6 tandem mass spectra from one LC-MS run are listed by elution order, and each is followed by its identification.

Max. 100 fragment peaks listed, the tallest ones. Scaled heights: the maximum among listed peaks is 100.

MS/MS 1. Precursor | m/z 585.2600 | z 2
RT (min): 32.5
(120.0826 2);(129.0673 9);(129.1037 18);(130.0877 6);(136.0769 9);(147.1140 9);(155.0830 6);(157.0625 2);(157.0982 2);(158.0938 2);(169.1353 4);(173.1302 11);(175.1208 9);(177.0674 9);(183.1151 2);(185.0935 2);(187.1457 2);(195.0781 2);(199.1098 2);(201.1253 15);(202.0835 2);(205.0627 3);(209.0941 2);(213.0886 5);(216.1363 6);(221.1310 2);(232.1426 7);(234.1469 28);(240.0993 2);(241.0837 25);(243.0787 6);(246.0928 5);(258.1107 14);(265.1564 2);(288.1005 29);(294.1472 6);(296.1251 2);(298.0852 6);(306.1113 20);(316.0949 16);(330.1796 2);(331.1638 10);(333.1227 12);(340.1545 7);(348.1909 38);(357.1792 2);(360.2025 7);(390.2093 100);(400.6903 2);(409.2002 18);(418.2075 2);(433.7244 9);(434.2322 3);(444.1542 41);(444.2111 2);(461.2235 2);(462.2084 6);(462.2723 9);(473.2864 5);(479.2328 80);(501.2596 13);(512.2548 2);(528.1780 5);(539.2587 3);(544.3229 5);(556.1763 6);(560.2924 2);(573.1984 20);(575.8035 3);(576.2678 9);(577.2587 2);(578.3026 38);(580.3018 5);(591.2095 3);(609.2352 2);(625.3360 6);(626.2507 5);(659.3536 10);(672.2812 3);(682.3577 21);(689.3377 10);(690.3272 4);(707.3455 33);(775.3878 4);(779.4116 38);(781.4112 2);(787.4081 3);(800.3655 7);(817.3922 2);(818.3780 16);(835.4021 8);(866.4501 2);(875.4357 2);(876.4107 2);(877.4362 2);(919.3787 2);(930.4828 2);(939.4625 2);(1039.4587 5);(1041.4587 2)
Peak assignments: 147.11 -> y1, 234.15 -> y2, 348.19 -> y3, 479.23 -> y4, 578.30 -> y5, 707.35 -> y6, 835.40 -> y7, 418.21 -> y7(2+), 129.10 -> y1-18, 130.09 -> y1-17, 216.14 -> y2-18, 330.18 -> y3-18, 331.16 -> y3-17, 461.22 -> y4-18, 462.21 -> y4-17, 560.29 -> y5-18, 689.34 -> y6-18, 817.39 -> y7-18, 818.38 -> y7-17, 409.20 -> y7-18(2+), 333.12 -> MNS internal, 357.18 -> QEV internal, 136.08 -> imm Y
Assignment: [Acetyl]-EYQEVMNSK, good

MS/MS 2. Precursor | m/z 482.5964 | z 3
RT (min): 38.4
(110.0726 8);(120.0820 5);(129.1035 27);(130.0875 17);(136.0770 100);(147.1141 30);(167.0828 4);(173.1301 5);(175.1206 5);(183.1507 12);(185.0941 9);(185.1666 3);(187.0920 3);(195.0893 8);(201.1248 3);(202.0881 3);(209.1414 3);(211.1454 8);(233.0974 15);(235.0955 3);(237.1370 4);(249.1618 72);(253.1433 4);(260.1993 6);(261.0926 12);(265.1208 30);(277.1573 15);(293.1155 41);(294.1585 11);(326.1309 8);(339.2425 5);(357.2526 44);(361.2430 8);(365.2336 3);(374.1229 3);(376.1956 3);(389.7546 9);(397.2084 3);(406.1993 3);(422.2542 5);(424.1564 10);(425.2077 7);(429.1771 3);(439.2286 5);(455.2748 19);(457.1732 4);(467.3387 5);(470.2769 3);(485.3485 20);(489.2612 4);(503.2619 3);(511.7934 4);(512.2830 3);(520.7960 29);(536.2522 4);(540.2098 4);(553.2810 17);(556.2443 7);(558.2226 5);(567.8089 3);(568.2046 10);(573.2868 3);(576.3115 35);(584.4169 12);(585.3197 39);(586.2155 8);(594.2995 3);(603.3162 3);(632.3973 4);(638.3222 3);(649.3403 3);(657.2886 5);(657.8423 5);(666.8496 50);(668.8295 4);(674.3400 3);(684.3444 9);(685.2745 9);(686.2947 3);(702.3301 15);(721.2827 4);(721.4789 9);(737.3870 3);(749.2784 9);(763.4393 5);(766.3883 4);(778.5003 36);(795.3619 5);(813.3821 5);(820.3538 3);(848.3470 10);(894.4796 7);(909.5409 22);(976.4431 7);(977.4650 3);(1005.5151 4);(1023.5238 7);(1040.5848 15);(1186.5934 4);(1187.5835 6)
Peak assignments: 147.11 -> y1, 260.20 -> y2, 357.25 -> y3, 485.35 -> y4, 584.42 -> y5, 721.48 -> y6, 361.24 -> y6(2+), 778.50 -> y7, 389.75 -> y7(2+), 909.54 -> y8, 455.27 -> y8(2+), 1040.58 -> y9, 520.80 -> y9(2+), 585.32 -> y10(2+), 666.85 -> y11(2+), 277.16 -> b2, 406.20 -> b3, 1186.59 -> b10, 129.10 -> y1-18, 130.09 -> y1-17, 339.24 -> y3-18, 467.34 -> y4-18, 512.28 -> y9-17(2+), 576.31 -> y10-18(2+), 657.84 -> y11-18(2+), 249.16 -> a2, 183.15 -> PI-28 internal, 195.09 -> GH internal, 209.14 -> HV-28 internal, 211.15 -> PI internal, 233.10 -> EM-28 internal, 237.14 -> HV internal, 261.09 -> EM internal, 265.12 -> YE-28 internal, 293.12 -> YE internal, 294.16 -> GHV internal, 326.13 -> MGH internal, 365.23 -> HVK internal, 422.25 -> GHVK internal, 424.16 -> YEM internal, 457.17 -> MMGH internal, 110.07 -> imm H, 136.08 -> imm Y
Assignment: IYEMMGHVKPIK, firm
Protein: UDP-GalNAc:beta-1,3-N-acetylgalactosaminyltransferase 1 (B3GALNT1, O75752); Location: 253-264

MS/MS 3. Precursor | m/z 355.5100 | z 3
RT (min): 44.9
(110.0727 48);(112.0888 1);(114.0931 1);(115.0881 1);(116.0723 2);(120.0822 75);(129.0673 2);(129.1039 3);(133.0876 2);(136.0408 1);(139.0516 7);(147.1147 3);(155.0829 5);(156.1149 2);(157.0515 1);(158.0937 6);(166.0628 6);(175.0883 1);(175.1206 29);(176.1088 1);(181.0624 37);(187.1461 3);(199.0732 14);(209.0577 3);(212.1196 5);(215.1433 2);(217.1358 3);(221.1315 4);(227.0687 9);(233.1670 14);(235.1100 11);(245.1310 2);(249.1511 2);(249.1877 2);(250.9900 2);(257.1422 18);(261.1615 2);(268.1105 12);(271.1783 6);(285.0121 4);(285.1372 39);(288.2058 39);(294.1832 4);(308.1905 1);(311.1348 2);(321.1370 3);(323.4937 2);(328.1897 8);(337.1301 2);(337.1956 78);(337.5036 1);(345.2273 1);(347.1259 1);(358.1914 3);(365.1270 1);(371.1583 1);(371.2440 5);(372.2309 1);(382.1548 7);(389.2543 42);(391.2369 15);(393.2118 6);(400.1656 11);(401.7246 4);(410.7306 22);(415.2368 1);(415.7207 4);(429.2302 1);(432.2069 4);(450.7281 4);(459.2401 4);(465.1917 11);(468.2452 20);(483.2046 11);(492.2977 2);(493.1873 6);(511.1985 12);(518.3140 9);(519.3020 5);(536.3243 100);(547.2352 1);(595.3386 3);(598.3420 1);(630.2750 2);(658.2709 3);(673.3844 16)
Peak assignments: 175.12 -> y1, 288.21 -> y2, 389.25 -> y3, 536.32 -> y4, 673.38 -> y5, 337.20 -> y5(2+), 410.73 -> y6(2+), 468.25 -> y7(2+), 158.09 -> y1-17, 271.18 -> y2-17, 371.24 -> y3-18, 372.23 -> y3-17, 518.31 -> y4-18, 519.30 -> y4-17, 328.19 -> y5-18(2+), 401.72 -> y6-18(2+), 459.24 -> y7-18(2+), 227.07 -> b2-18, 511.20 -> b4-18, 658.27 -> b5-18, 187.15 -> TL-28 internal, 215.14 -> TL internal, 257.14 -> FH-28 internal, 285.14 -> FH internal, 400.17 -> DFH internal, 432.21 -> FHF internal, 547.24 -> DFHF internal, 110.07 -> imm H, 112.09 -> imm R-17, 120.08 -> imm F
Assignment: Q[Deamidated]DFHFTLR, good
Protein: UDP-GalNAc:beta-1,3-N-acetylgalactosaminyltransferase 1 (B3GALNT1, O75752); Location: 61-68

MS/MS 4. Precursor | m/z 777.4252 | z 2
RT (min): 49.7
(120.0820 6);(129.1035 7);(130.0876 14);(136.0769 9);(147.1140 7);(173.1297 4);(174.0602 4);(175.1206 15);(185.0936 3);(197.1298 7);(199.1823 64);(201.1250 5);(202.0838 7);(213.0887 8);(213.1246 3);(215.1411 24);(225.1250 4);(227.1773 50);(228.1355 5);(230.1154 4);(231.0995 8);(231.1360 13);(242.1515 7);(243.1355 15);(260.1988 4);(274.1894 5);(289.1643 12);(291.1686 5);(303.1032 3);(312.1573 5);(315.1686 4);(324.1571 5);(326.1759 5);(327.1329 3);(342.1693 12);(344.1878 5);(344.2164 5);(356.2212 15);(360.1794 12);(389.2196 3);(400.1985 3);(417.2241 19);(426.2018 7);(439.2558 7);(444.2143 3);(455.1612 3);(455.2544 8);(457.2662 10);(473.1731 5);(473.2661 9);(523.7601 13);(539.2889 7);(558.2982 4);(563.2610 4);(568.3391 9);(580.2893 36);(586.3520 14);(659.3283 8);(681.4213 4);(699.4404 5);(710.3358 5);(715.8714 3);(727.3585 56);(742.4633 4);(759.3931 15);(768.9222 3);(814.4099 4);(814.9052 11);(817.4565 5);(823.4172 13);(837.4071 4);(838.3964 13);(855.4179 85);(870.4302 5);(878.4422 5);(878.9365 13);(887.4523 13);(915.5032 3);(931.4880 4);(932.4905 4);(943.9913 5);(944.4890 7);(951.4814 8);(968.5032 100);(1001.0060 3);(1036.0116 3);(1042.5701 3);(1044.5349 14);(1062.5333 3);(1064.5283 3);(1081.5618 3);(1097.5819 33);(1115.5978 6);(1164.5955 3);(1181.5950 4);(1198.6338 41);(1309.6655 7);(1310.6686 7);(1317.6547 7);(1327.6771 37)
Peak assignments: 175.12 -> y1, 289.16 -> y2, 417.22 -> y3, 580.29 -> y4, 727.36 -> y5, 1097.58 -> y8, 1198.63 -> y9, 1327.68 -> y10, 227.18 -> b2, 356.22 -> b3, 457.27 -> b4, 400.20 -> y3-17, 563.26 -> y4-17, 710.34 -> y5-17, 1181.60 -> y9-17, 1309.67 -> y10-18, 439.26 -> b4-18, 568.34 -> b5-17, 681.42 -> b6-17, 199.18 -> a2, 120.08 -> imm F, 136.08 -> imm Y, 1310.67 -> y10-18 iso1
Assignment: LLETKLQ[Deamidated]FYQNR, firm

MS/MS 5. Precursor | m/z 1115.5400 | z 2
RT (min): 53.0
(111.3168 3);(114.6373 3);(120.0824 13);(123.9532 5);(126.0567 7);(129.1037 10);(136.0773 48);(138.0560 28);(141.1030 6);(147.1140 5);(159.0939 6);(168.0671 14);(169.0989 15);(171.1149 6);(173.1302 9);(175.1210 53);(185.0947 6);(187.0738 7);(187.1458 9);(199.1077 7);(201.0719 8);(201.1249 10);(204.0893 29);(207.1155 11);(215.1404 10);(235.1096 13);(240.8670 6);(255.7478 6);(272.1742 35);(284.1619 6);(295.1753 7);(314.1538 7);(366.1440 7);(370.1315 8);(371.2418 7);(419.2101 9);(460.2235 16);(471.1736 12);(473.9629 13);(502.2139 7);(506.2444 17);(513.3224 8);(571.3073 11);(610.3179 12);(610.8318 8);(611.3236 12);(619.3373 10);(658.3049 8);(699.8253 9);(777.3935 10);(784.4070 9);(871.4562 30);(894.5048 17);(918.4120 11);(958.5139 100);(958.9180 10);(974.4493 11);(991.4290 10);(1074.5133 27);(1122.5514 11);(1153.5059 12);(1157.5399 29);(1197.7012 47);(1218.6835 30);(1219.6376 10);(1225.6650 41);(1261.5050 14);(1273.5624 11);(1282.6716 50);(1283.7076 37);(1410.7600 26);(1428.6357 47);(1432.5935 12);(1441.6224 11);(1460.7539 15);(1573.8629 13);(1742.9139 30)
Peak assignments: 175.12 -> y1, 419.21 -> y3, 506.24 -> y4, 619.34 -> y5, 958.51 -> y8, 1225.67 -> y11, 1282.67 -> y12, 1410.76 -> y13, 871.46 -> y16(2+), 370.13 -> b3-18, 471.17 -> b4-18, 460.22 -> PAYQ internal, 136.08 -> imm Y
Assignment: EEETPAYQGPGIPELLSPM[Oxidation]R, good
Protein: Protein OS-9 (OS9, Q13438); Location: 87-106

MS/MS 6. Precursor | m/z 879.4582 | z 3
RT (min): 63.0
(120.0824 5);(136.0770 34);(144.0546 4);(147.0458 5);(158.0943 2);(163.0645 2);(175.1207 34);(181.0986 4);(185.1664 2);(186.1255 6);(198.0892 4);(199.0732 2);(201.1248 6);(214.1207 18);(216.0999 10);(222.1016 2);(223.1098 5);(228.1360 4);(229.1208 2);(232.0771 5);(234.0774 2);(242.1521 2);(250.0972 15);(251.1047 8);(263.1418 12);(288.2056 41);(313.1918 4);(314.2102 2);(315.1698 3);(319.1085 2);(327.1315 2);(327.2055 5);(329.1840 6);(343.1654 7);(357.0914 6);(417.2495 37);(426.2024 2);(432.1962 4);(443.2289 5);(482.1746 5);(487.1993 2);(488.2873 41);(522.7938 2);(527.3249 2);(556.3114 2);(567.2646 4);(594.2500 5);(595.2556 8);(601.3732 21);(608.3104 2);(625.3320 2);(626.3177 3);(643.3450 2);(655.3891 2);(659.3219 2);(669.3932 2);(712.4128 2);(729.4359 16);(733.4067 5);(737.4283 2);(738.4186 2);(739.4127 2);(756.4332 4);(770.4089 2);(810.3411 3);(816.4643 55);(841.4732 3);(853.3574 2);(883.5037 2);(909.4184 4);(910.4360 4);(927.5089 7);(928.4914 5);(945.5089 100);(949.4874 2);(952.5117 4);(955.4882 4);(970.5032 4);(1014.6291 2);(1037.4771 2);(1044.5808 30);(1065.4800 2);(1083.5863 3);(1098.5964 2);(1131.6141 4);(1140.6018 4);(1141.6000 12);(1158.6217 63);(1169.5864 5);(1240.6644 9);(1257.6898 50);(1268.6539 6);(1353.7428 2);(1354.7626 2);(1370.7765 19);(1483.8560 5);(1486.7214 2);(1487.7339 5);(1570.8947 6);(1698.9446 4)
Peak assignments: 175.12 -> y1, 288.21 -> y2, 417.25 -> y3, 488.29 -> y4, 601.37 -> y5, 729.44 -> y6, 816.46 -> y7, 945.51 -> y8, 1044.58 -> y9, 522.79 -> y9(2+), 1158.62 -> y10, 158.09 -> y1-17, 1140.60 -> y10-18, 1141.60 -> y10-17, 186.13 -> NV-28 internal, 198.09 -> SQ-18 internal, 201.12 -> LS internal, 214.12 -> NV internal, 216.10 -> SQ internal, 228.14 -> QV internal, 229.12 -> VE internal, 242.15 -> QL internal, 313.19 -> QLA internal, 314.21 -> SLI internal, 315.17 -> SQV internal, 329.18 -> SQL internal, 343.17 -> NVE internal, 443.23 -> SQVQ internal, 136.08 -> imm Y
Assignment: [Carbamyl]-YSSQLSQVQSLITNVESQLAEIR, good

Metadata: The sample was sourced from Homo sapiens. For digestion, trypsin was used. The method of fragmentation was HCD.